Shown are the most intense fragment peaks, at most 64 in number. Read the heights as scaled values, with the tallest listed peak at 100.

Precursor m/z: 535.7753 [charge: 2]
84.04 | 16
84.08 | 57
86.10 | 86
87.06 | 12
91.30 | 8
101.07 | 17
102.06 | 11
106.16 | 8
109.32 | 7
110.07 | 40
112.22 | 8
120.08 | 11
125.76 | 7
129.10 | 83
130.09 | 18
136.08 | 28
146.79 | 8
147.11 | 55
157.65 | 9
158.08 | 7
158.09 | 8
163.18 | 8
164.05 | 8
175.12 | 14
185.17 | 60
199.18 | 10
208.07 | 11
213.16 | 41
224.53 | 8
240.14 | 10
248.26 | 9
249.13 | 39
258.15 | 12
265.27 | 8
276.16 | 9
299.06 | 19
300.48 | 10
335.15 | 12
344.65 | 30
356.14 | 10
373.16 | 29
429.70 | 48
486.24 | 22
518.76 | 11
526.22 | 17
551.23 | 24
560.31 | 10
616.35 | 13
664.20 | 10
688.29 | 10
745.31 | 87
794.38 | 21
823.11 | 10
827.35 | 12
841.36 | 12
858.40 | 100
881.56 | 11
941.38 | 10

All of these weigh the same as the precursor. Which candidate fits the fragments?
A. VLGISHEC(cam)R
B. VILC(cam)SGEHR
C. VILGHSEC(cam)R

The answer is C.

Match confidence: firm
Matched peaks:
y1 +R: 175.12
y2 +C(cam): 335.15
y4 +SE: 551.23
y5 +H: 688.29
y5^2: 344.65
y6 +G: 745.31
y6^2: 373.16
y7 +L: 858.40
y7^2: 429.70
y8^2 +I: 486.24
b2 +VI: 213.16
y1-NH3: 158.09
y7-NH3: 841.36
a2: 185.17
immonium E-H2O: 84.04
immonium L/I: 86.10
immonium E: 102.06
immonium H: 110.07